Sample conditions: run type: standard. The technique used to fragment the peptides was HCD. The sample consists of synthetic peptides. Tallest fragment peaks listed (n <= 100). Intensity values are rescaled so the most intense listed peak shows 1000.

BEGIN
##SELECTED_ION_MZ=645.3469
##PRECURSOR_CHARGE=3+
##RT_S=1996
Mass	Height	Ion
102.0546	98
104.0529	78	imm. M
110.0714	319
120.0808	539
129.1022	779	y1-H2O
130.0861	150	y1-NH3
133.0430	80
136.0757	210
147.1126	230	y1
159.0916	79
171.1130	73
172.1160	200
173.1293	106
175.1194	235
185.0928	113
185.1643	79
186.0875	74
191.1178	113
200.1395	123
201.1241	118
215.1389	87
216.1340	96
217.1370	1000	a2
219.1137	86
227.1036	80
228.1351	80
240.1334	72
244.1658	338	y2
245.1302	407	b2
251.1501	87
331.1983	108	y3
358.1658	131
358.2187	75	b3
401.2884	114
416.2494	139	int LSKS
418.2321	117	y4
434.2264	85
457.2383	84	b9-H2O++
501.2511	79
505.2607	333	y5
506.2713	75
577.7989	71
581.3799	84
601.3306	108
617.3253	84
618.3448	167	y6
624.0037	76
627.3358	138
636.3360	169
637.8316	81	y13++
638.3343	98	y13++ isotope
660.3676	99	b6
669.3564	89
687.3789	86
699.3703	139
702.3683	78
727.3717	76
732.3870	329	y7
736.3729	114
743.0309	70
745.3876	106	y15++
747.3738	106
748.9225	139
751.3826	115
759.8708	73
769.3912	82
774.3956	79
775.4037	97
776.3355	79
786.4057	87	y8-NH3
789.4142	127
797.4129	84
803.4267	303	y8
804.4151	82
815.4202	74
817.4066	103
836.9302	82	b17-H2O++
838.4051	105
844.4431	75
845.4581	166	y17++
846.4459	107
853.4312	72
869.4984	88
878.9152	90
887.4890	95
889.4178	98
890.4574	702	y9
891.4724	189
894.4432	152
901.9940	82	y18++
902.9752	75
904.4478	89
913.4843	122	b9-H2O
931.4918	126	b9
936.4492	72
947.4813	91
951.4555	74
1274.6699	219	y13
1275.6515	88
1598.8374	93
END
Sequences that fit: {"MLLSKSPSSLSANISSSPK": "99%"}
Monoisotopic mass: 1933.0190 Da
Error: -0.1 ppm
Matched intensity: 46%
Backbone bonds with an ion: 15 of 18
Observed mass: 1933.019 Da